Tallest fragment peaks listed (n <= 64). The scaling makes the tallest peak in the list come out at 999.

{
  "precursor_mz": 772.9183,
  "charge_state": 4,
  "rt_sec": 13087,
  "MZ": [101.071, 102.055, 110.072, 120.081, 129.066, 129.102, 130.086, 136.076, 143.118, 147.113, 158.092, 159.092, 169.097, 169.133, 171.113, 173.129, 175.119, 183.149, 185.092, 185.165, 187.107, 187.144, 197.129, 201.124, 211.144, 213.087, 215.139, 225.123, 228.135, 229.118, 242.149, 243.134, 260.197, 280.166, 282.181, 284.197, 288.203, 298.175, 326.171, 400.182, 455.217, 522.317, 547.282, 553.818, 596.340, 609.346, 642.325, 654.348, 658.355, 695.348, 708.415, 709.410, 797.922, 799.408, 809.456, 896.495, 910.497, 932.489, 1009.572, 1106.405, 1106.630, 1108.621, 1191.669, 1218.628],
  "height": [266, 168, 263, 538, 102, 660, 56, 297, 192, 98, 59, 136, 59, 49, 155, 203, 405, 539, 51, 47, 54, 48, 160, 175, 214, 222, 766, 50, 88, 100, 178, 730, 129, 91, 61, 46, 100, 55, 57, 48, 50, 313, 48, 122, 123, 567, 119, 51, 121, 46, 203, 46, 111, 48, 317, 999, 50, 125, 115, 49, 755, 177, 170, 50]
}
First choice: LELGNDWDSATKQLLGLQPISTVSPLHR (prob. 90%)
Modifications: none | Theoretical neutral mass: 3087.6353 Da | Precursor error: +2.8 ppm | Explained intensity: 66% | Bonds covered: 9 of 27 | Taxon: Homo sapiens | Neutral mass: 3087.644 Da | Residues the ladder does not order: L1-E2, L3-Q18, P25-H27
Annotated peaks:
immonium Q: 101.071
immonium E: 102.055
immonium H: 110.072
int. LG-CO: 143.118
y1-NH3: 158.092
immonium W: 159.092
int. VS-H2O: 169.097
int. LG: 171.113
int. IS-CO: 173.129
y1: 175.119
int. PI-CO: 183.149
int. SP: 185.092
int. VS: 187.107
int. IS: 201.124
int. PI: 211.144
a2: 215.139
b2-H2O: 225.123
int. QL: 242.149
b2: 243.134
int. PIS-H2O: 280.166
int. LLG: 284.197
int. PIS: 298.175
int. LGND: 400.182
y4: 522.317
y10++: 553.818
y5: 609.346
y6: 708.415
y7: 809.456
y8: 896.495
y9: 1009.572
y10: 1106.630

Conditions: Taxon: Homo sapiens. Cells fractionated into secreted, cytoplasmic and nuclear fractions; nuclear proteins digested; data-dependent bottom-up LC-MS/MS on Q Exactive Orbitrap; MaxQuant label-free quantification. The digestion used trypsin. Fragmentation technique: HCD.